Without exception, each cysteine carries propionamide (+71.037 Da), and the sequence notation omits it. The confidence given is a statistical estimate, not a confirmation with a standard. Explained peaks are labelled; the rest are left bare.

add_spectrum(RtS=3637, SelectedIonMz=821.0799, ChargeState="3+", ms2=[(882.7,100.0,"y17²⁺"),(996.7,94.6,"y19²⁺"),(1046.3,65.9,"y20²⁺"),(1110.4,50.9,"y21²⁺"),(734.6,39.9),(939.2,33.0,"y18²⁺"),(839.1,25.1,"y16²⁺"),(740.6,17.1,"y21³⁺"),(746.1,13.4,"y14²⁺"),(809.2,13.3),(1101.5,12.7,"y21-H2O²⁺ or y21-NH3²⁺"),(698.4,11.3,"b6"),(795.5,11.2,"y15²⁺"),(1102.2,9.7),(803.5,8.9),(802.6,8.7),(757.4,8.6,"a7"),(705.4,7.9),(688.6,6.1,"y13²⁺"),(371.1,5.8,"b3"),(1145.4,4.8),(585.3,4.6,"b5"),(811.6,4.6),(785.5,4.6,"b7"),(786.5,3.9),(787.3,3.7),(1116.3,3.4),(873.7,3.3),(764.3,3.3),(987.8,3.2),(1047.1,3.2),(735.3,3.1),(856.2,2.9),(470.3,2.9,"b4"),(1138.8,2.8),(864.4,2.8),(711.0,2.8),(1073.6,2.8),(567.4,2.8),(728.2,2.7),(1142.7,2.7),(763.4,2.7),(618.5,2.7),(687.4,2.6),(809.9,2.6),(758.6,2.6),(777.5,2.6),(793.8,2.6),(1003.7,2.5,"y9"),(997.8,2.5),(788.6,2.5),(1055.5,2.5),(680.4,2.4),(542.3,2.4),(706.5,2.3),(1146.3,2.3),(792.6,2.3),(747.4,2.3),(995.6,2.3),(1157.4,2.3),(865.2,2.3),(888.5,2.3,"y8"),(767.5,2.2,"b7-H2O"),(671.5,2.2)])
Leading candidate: LEQVDISSVDSTALDDLKAEQGK
Reliability: 99%
PTMs: none | Molecular formula: C103H173N27O42 | Calculated mass: 2460.2231 Da | Mass error: -2.1 ppm | Explained intensity: 71% | Cleavages seen: 11 of 22 | Order taken from the database: L1-E2, S11-L14, D16-K23

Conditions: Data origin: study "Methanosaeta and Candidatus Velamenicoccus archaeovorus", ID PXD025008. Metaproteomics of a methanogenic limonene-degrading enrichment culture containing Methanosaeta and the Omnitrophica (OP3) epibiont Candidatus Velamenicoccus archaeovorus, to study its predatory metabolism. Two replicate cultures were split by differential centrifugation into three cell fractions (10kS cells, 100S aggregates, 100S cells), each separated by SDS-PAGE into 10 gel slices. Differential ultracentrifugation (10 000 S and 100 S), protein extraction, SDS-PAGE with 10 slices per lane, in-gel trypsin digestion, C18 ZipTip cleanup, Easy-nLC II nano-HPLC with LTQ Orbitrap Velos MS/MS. Sample conditions: run type: fraction series; organism: Methanosaeta and Candidatus Velamenicoccus archaeovorus (enrichment culture); material: cells; medium: methanogenic medium with limonene as carbon source; extract: 10 000 S pellet (10kS cells); fraction: gel slice 10. Digestion protease: trypsin. Instrument and fragmentation method: LTQ Orbitrap Velos, CID. MS2 resolution: low (0.5 m/z tolerance).